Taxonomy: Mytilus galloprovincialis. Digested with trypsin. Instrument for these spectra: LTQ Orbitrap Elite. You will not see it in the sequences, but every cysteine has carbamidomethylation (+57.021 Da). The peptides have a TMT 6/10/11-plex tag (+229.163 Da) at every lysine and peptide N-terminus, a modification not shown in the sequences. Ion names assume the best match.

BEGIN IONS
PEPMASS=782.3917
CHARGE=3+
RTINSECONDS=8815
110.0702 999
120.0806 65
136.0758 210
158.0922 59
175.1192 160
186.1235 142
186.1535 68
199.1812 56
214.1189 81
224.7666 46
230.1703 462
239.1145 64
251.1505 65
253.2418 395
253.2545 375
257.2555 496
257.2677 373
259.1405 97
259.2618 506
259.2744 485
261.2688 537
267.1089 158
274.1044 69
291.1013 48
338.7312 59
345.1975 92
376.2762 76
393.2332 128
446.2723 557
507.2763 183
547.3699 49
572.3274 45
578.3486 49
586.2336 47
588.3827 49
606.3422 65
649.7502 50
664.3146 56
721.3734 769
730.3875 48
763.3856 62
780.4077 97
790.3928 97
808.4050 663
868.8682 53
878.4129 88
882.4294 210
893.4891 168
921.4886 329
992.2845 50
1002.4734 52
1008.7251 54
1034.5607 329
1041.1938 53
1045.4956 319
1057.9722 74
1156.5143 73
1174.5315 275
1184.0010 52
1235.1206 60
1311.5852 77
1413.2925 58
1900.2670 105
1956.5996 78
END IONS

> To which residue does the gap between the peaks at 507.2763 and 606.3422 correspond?
Difference 99.0659, in line with valine (V) (residue mass 99.0684).

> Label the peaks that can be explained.
y(1) +R 175.1192
y(4) +GIT 446.2723
y(8) 882.4294
y(9) +Y 1045.4956
y(10) +E 1174.5315
y(11) +H 1311.5852
b(1) +Y 393.2332
b(2) +N 507.2763
b(3) +V 606.3422
b(4) +D 721.3734
b(5) +S 808.4050
b(6) +L 921.4886
b(7) +L 1034.5607
y(1)-NH3 158.0922
y(2)-NH3 259.1405
y(3)-H2O++ 186.1235
y(10)-H2O 1156.5143
b(5)-H2O 790.3928
a(3) 578.3486
a(5) 780.4077
a(6) 893.4891
internal NV 214.1189
internal HE-CO 239.1145
internal LH 251.1505
internal HE 267.1089
internal TDG 274.1044
immonium H 110.0702
immonium Y 136.0758
tag ion 230.1703

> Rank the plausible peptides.
YNVDSLLHEYGYTDGITR (confidence 99%)

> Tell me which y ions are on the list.
y1, y4, y8, y9, y10 and y11.

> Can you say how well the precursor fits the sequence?
The mass error is -0.2 ppm, as the calculated m/z is 782.3919.

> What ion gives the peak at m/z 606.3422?
mz=606.3422; ion=b(3); description=the first 3 residues (YNV), charge 1+

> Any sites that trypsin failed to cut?
No missed sites.